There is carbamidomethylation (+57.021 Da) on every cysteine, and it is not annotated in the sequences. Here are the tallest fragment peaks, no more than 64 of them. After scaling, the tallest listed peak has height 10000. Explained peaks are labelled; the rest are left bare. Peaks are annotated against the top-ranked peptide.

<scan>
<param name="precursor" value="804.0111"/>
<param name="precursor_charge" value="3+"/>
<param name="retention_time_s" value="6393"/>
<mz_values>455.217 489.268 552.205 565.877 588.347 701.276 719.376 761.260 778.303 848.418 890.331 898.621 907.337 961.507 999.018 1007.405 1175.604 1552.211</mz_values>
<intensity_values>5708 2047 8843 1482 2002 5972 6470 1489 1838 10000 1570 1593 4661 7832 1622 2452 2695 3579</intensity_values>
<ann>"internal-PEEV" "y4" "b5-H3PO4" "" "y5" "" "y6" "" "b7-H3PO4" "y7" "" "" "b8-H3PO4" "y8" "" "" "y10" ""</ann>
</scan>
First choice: (pyro)-QQDS(ph)QPEEVMDVLEMVENVK - high, 90%
Theoretical neutral mass: 2409.0117 Da | Share of listed intensity explained: 73% | Backbone bonds with an ion: 6 of 19 | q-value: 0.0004 | Source protein: Pinin (PNN, Q9H307) | Position in protein: 378-397 | Taxon: Homo sapiens | Precursor neutral mass: 2409.011 Da | Residues the ladder does not order: Q1-M10, D11-V12, E17-K20

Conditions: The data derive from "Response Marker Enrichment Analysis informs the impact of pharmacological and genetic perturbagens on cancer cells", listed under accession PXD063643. The sample analysed here came from Homo sapiens. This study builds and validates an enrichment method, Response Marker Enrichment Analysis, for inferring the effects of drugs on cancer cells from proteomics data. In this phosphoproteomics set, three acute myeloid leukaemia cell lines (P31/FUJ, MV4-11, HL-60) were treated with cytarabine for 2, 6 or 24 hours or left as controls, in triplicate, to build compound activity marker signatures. Experimental condition: strain: HL-60; material: acute myeloid leukaemia cell line cells; health: acute myeloid leukaemia; treatment: cytarabine; dose: 2 µM; time: 2 h; extract: phosphopeptide enrichment (TiO2). The proteins had been digested by trypsin. The mass spectrometer used for acquisition was Q Exactive.